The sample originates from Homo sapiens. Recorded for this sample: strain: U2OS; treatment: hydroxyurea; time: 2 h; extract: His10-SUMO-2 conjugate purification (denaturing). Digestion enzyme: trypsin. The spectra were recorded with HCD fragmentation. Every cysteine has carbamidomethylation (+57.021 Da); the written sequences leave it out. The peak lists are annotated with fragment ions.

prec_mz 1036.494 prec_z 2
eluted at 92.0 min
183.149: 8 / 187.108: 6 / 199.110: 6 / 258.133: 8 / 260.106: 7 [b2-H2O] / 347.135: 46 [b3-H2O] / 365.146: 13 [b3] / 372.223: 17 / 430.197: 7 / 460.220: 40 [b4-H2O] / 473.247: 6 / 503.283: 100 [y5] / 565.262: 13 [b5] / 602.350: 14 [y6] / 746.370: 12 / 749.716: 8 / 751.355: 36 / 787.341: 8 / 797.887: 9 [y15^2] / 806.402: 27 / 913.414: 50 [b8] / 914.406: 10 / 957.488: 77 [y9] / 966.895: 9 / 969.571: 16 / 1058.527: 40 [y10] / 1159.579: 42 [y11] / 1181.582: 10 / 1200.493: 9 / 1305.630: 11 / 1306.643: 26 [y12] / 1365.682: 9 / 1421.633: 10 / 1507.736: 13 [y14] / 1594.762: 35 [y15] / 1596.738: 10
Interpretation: [Carbamyl]-SFSLSSNFTTPEEVPTGTK
Est. probability: 0.99
PTMs: carbamylation on the N-terminus
Backbone bonds with an ion: 9 of 18
Source protein: Zinc finger protein with KRAB and SCAN domains 1 (ZKSCAN1, P17029)
Position in protein: 357-375
Protein's organism: Homo sapiens
Observed mass: 2070.973 Da